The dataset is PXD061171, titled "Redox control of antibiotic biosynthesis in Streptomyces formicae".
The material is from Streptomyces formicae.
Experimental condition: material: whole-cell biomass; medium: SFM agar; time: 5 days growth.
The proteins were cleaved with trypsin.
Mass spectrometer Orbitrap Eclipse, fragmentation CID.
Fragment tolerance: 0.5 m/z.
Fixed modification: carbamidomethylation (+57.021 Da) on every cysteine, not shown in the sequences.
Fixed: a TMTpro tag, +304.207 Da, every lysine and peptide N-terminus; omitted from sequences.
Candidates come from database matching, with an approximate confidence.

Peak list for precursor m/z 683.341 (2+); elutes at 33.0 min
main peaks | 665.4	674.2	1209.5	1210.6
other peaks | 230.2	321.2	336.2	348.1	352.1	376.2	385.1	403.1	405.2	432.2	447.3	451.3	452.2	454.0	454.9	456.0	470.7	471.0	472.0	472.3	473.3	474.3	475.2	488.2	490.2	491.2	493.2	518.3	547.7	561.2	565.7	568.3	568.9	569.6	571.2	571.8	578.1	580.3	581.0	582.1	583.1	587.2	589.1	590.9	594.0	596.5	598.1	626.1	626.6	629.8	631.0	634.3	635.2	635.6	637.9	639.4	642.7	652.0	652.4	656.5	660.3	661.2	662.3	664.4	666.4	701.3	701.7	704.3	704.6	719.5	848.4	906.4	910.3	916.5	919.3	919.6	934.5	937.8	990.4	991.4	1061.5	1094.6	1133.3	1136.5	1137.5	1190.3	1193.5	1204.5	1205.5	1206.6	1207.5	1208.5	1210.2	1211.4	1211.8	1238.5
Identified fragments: 432.2 [y3], 561.2 [y4], 662.3 [y5], 848.4 [y7], 919.3 [y8], 990.4 [y9], 376.2 [b1], 447.3 [b2], 518.3 [b3], 934.5 [b7], 1094.6 [b8], 674.2 [p-H2O 2+], 991.4 [y9 isotope]
Best candidate: AAAGETECPR (99%)
Explained intensity: 22%
Protein's organism: Streptomyces formicae
Measured neutral mass: 1364.667 Da